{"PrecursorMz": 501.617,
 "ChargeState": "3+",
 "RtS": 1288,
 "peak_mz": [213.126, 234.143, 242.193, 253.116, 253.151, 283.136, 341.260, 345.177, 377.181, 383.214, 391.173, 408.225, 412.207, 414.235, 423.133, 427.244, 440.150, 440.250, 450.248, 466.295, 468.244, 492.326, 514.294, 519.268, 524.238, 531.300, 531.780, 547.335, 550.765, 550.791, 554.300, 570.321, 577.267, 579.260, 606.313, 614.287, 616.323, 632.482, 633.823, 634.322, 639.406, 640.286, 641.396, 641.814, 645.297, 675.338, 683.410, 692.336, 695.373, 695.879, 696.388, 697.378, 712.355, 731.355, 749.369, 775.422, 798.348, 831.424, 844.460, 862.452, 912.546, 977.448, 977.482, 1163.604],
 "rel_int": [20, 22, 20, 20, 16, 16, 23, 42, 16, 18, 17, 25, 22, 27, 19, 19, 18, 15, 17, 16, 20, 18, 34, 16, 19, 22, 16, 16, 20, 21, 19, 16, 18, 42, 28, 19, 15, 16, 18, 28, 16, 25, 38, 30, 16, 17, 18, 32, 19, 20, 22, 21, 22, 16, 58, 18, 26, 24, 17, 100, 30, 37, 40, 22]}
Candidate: LKVGKDLGLTDESK - confident, 99%
Modifications: none
Chemical formula: C65H115N17O23
Calculated mass: 1501.8352 Da
Intensity explained: 33%
Bonds covered: 8 of 13
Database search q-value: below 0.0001
Protein: Aspartate--tRNA ligase (aspS, Q8XCI7)
Position in protein: 411-424
Labelled peaks:
- 234.143: y2 +SK
- 579.260: y5 +TDE
- 692.336: y6 +L
- 749.369: y7 +G
- 862.452: y8 +L
- 977.482: y9 +D
- 695.373: y13²⁺
- 341.260: b3 +LKV
- 641.396: b6 +GKD
- 345.177: y3-H2O
- 731.355: y7-H2O
- 414.235: int. GKDL
- 695.879: y13²⁺+i
- 696.388: y13²⁺+2i

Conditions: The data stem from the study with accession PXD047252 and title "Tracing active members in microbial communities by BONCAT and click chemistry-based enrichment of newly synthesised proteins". Organisms in this study: Saccharomyces cerevisiae and Escherichia coli str. K-12 substr. W3110. Experimental condition: extract: newly synthesised protein eluate (amino acid-blocked streptavidin beads). Digestion protease: trypsin. The experiment used Bruker Daltonics timsTOF series as its mass spectrometer.